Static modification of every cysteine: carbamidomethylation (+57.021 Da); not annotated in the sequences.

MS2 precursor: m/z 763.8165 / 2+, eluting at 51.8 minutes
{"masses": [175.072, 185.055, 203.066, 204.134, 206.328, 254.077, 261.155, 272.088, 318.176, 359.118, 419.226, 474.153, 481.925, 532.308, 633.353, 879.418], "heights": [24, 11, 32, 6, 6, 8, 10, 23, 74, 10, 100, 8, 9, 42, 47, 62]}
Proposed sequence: DSSDNEDMTITGGGK
ID confidence: firm, 99%
Calculated mass: 1525.6202 Da | Matched intensity: 93% | Backbone bonds with an ion: 8 of 14 | Protein match: Probable porin (PA3038, Q9HZH0) | Organism: Pseudomonas aeruginosa | Measured neutral mass: 1525.618 Da | Order not fixed by the main ion series: D1-S2, S3-E6, D7-M8, G14-K15
Annotation: 204.134 y2; 261.155 y3; 318.176 y4; 419.226 y5; 532.308 y6; 633.353 y7; 879.418 y9; 203.066 b2; 185.055 b2-18; 272.088 b3-18; 175.072 a2; 359.118 int. DNE

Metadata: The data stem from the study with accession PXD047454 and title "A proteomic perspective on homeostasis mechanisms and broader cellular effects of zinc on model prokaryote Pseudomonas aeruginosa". Organism(s): Pseudomonas aeruginosa PAO1. Sample details: material: cells; medium: M9 minimal medium; time: 16 h (mid-log phase). Digested with trypsin. Instrument used: Q Exactive.